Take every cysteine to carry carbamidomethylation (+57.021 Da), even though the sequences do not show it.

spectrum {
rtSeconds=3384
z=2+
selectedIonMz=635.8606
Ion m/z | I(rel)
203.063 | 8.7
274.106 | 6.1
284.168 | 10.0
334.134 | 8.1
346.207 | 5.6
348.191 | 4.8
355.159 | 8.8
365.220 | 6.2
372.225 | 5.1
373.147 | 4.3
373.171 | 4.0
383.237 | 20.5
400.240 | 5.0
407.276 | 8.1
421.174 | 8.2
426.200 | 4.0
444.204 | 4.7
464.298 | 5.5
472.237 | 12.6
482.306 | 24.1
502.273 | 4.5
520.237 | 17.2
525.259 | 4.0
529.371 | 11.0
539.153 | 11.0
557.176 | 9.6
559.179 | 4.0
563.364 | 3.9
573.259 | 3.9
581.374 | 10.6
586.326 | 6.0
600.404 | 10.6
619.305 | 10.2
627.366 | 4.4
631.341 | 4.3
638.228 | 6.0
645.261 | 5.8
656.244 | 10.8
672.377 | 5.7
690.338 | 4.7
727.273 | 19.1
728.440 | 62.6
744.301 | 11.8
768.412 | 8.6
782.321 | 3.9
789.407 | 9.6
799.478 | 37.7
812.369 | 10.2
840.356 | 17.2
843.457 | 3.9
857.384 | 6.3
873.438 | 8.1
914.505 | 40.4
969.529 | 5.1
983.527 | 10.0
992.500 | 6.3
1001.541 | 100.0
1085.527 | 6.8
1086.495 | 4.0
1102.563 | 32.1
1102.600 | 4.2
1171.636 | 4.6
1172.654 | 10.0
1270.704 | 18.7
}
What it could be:
* VGLSDAFVVVHK [99%]
Calculated monoisotopic mass: 1269.7081 Da; Precursor error: -1.2 ppm; Explained intensity: 54%; Cleavages seen: 9 of 11; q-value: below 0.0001
Ions assigned: [(203.063, "internal-SD"), (284.168, "y2"), (373.171, "internal-GLSD"), (383.237, "y3"), (400.240, "y7(2+)"), (464.298, "y4-H2O"), (472.237, "b5"), (482.306, "y4"), (525.259, "b6-H2O"), (581.374, "y5"), (586.326, "y11(2+)"), (690.338, "b7"), (728.440, "y6"), (789.407, "b8"), (799.478, "y7"), (914.505, "y8"), (969.529, "b10-H2O"), (983.527, "y9-H2O"), (1001.541, "y9"), (1171.636, "y11"), (1270.704, "precursor")]

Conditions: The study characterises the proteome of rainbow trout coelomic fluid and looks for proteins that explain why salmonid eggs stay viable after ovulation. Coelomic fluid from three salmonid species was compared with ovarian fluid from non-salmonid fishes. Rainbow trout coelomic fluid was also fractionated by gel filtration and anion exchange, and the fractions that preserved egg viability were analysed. The digesting enzyme was trypsin. MS used: timsTOF Pro.